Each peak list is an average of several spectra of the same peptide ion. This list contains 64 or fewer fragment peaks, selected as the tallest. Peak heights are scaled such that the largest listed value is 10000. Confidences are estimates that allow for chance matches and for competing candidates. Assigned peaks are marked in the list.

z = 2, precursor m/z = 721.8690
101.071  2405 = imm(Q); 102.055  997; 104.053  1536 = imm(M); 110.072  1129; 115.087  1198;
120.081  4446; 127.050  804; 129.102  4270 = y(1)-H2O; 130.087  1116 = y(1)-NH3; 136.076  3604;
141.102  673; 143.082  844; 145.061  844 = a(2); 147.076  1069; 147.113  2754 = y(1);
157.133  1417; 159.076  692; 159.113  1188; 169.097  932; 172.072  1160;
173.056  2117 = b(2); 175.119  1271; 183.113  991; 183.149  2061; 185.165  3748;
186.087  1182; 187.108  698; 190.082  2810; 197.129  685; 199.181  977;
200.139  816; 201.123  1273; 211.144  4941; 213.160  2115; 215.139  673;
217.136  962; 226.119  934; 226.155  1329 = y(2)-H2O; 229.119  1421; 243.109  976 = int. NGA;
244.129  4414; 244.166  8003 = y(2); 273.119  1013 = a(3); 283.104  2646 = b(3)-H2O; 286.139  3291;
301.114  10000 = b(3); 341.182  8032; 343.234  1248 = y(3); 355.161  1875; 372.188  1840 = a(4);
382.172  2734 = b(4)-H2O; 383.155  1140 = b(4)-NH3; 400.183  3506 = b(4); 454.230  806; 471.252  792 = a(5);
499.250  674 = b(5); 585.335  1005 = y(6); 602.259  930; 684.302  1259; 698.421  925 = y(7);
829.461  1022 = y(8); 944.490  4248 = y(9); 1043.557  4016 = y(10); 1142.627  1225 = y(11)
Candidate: N(deam)GQVVDMLNGAVPK
Reliability: confident
Next best: none found
Modifications: deamidation on N1
Formula: C61H103N17O21S
Intensity explained: 48%
Organism: Escherichia coli

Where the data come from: The sample was prepared from Escherichia coli. Ion dissociation was performed by HCD.